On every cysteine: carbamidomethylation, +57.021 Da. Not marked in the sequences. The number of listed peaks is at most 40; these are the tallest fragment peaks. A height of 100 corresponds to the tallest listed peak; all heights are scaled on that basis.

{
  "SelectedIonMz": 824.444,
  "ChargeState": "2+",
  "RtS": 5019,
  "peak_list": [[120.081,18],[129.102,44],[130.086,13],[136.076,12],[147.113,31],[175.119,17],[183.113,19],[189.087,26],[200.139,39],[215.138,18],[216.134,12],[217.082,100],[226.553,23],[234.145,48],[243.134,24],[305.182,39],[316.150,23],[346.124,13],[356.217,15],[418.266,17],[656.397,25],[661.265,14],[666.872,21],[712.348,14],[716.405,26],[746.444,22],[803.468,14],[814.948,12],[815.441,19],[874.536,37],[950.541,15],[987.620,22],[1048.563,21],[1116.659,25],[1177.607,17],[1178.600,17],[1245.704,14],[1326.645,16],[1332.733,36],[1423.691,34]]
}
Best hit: SEVSEEIKNTLLASK - 80%; or SEVSEEIKNTLIASK - 15%
Leucine and isoleucine cannot be told apart here.
Annotated peaks (first sequence): y(1)-H2O+ at 129.102 | y(1)-NH3+ at 130.086 | y(1)+ at 147.113 | a(2)+ at 189.087 | internal TL at 215.138 | y(2)-H2O+ at 216.134 | b(2)+ at 217.082 | y(2)+ at 234.145 | internal EI at 243.134 | y(3)+ at 305.182 | b(3)+ at 316.150 | internal SEE at 346.124 | y(4)+ at 418.266 | b(6)+ at 661.265 | y(12)++ at 666.872 | y(13)++ at 716.405 | y(7)+ at 746.444 | prec-H2O++ at 815.441 | y(8)+ at 874.536 | y(9)+ at 987.620 | y(10)+ at 1116.659 | y(11)+ at 1245.704 | y(12)+ at 1332.733

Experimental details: Source species: Fervidobacterium pennivorans DSM 9078. Sample details: strain: DSM 9078; genome: CP003260. The protein sample was treated with trypsin for digestion. Instrument | Orbitrap Exploris 480.